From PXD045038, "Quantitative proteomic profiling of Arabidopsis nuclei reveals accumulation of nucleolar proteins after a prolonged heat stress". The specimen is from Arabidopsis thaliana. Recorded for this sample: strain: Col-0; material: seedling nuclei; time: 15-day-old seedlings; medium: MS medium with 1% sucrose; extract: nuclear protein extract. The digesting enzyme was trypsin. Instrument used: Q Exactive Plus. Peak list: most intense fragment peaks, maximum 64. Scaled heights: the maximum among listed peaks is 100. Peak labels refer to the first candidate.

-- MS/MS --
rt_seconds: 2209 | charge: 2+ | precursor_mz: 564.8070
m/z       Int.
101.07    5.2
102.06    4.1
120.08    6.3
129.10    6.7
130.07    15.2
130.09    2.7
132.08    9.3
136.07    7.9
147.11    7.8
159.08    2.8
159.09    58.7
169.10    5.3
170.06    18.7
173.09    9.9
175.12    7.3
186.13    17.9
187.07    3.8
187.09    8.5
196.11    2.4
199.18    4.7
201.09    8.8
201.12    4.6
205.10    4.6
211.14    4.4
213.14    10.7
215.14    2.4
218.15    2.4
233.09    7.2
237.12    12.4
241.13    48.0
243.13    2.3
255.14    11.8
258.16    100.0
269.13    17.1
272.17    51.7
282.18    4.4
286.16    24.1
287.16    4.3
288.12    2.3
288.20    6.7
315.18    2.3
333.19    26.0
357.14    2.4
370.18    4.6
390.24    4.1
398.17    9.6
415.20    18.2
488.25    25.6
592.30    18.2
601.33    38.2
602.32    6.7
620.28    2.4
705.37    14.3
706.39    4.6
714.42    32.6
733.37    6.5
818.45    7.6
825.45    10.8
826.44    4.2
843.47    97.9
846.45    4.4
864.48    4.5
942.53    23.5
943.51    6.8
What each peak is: 258.16 is a2, 843.47 is y7, 159.09 is imm(W), 272.17 is y2, 601.33 is y5, 714.42 is y6, 488.25 is y4, 286.16 is b2, 942.53 is y8, 415.20 is b3, 255.14 is y2-NH3, 825.45 is y7-H2O, 175.12 is y1, 201.12 is LS internal, 826.44 is y7-NH3, 102.06 is imm(E), 243.13 is EI internal
Top candidate: WVEILSEPR
Probability: 0.99
Elemental formula: C52H81N13O15; Calculated monoisotopic mass: 1127.5975 Da; Error: +1.7 ppm; Observed mass: 1127.599 Da